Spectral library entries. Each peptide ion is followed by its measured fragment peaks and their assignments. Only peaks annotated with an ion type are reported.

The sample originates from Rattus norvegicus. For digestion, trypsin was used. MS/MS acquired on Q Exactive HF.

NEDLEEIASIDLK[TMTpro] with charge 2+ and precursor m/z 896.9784
216.098 0.09 = a2
229.118 0.10 = internal-DL
243.134 0.10 = internal-LE
244.093 0.48 = b2
259.093 0.13 = internal-EE
305.214 0.17 = intact tag
358.161 0.10 = internal-EDL
359.120 0.61 = b3
372.176 0.12 = internal-LEE
451.320 0.78 = y1
472.204 0.20 = b4
487.204 0.15 = internal-EDLE
601.246 0.21 = b5
679.431 0.75 = y3
730.289 0.26 = b6
792.515 0.32 = y4
879.547 0.76 = y5
950.584 1.00 = y6
1063.668 0.30 = y7
1192.713 0.19 = y8
1321.754 0.13 = y9
Chance of being right: 0.99